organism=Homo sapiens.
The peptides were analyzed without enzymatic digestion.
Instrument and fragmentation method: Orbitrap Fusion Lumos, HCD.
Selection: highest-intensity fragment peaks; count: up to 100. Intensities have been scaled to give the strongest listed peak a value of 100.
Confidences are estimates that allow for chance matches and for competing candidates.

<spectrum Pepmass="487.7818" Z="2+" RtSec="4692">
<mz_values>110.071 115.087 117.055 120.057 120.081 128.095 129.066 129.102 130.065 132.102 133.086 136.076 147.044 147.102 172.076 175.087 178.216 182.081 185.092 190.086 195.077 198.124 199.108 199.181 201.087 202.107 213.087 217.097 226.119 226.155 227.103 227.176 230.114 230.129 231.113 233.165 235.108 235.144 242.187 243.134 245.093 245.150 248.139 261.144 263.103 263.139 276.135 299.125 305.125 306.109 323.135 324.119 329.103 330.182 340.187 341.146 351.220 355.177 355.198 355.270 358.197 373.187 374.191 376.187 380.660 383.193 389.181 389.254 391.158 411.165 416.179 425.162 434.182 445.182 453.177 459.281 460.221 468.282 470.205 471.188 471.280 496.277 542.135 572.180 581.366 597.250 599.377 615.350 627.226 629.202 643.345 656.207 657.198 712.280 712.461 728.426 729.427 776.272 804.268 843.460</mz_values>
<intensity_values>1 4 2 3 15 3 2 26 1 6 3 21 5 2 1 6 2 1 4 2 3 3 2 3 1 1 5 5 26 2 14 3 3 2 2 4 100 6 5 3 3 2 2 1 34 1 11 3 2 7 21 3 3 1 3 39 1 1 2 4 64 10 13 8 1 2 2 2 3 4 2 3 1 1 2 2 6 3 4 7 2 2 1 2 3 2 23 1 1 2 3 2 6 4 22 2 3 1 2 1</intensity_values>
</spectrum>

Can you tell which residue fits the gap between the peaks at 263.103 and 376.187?
A gap of 113.084 fits leucine or isoleucine (L/I), residue mass 113.084.

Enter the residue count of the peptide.
The peptide has 8 residues.

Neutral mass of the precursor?
973.549 Da, which is the difference m/z − 1.00728 multiplied by 2.

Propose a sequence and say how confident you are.
#1 DFLLKPEL	0.98

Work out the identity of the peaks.
imm. F (120.08); y(1) (132.10); int. PE-CO (199.11); int. LL-CO (199.18); int. KP (226.16); int. PE (227.10); int. LL (227.18); a(2) (235.11); int. LK (242.19); y(2)-H2O (243.13); b(2)-H2O (245.09); y(2) (261.14); b(2) (263.10); y(3)-H2O (340.19); int. KPE (355.20); int. LLK (355.27); y(3) (358.20); b(3) (376.19); y(4)-H2O (468.28); y(5)-H2O (581.37); y(5) (599.38); y(6) (712.46); b(7) (843.46)

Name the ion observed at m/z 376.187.
m/z 376.187 is identified as b(3), representing the first 3 residues (DFL), charge 1+.

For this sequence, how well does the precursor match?
Computed m/z 487.7815, giving +0.6 ppm error.

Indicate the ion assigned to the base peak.
m/z 235.108 is a(2): the first 2 residues (DF), charge 1+, minus CO.